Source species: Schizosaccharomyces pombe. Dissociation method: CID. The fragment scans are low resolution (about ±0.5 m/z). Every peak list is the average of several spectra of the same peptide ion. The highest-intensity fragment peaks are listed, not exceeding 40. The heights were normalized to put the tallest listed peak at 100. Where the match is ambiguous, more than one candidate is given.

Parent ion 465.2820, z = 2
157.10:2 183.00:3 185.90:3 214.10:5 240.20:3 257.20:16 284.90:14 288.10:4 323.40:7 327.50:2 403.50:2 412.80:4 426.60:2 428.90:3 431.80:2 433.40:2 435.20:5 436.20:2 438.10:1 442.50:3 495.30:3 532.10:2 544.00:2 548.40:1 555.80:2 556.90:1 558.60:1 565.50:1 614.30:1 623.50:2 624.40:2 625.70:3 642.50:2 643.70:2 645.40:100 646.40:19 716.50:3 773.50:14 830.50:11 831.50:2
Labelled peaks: [(214.10, "b3"), (257.20, "a4"), (288.10, "y2"), (323.40, "y5²⁺"), (435.20, "y3"), (436.20, "y3+i"), (495.30, "b6"), (624.40, "b7-H2O"), (645.40, "y5"), (646.40, "y5+i"), (716.50, "y6"), (773.50, "y7"), (830.50, "y8"), (831.50, "y8+i")]
Suggested sequence: VGGAPLFIR
Confidence: firm
Elemental formula: C44H72N12O10 | Explained intensity: 75% | Bond coverage: 6 of 8 | Protein match: Uncharacterized protein C13G6.09 (SPAC13G6.09, Q09787) | Organism: Schizosaccharomyces pombe